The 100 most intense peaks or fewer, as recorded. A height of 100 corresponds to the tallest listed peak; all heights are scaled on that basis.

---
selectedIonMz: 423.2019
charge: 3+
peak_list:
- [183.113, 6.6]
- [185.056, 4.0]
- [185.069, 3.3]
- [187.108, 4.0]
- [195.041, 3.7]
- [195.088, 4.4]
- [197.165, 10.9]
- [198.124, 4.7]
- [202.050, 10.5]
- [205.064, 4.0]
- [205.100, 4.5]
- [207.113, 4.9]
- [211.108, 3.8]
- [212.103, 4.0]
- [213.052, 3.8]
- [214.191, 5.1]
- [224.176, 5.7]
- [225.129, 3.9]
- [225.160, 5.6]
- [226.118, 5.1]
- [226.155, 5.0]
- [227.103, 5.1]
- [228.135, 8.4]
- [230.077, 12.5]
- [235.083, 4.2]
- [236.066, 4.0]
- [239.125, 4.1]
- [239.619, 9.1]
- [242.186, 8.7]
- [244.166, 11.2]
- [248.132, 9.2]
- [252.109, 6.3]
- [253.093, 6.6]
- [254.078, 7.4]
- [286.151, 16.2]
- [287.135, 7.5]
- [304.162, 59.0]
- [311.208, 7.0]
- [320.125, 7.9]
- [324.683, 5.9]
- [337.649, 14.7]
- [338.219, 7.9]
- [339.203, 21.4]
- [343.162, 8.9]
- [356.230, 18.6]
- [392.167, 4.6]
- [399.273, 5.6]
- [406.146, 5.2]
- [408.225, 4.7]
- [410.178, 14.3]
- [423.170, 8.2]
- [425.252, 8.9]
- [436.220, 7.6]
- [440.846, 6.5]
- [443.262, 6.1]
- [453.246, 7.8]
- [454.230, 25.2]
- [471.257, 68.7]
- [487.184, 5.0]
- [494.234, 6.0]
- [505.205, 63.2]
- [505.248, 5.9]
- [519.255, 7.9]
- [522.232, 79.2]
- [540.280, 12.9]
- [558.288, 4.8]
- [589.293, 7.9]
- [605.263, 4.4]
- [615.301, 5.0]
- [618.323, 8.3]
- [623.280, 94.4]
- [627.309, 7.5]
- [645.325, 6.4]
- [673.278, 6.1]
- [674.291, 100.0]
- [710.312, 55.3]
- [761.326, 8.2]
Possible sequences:
* KLNDSSTW[Dioxidation]ER: strong, 90%
Modified residues: dioxidation on W8 | Molecular formula: C52H82N16O21 | Calculated monoisotopic mass: 1266.5840 Da | Precursor mass error: -0.1 ppm | Explained intensity: 60% | Cleavages seen: 7 of 9 | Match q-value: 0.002 | Observed mass: 1266.584 Da | Residues the ladder does not order: K1-L2, E9-R10
Marked peaks: 623.28 y(4)+ | 522.23 y(3)+ | 471.26 b(4)+ | 505.21 y(3)-NH3+ | 304.16 y(2)+ | 710.31 y(5)+ | 454.23 b(4)-NH3+ | 339.20 b(3)-NH3+ | 356.23 b(3)+ | 286.15 y(2)-H2O+ | 540.28 b(5)-H2O+ | 230.08 int(ND) | 343.16 int(LND) | 242.19 b(2)+ | 228.14 int(LN) | 320.13 int(TW[Dioxidation]) | 338.22 b(3)-H2O+ | 453.25 b(4)-H2O+ | 287.14 y(2)-NH3+ | 627.31 b(6)-H2O+ | 645.33 b(6)+ | 443.26 a(4)+ | 224.18 b(2)-H2O+ | 225.16 b(2)-NH3+ | 214.19 a(2)+ | 558.29 b(5)+ | 605.26 y(4)-H2O+

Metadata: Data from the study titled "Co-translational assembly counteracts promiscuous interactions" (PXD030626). Material from Saccharomyces cerevisiae was analysed. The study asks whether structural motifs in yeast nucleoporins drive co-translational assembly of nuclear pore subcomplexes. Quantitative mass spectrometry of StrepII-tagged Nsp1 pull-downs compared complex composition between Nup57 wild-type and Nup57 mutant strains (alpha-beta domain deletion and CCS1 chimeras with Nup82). Recorded for this sample: material: affinity pull-down eluate. The sample was digested using trypsin. Which instrument? Orbitrap Fusion Lumos. These are deconvoluted peaks, so an ion of higher charge, the precursor included, can appear at its 1+ m/z.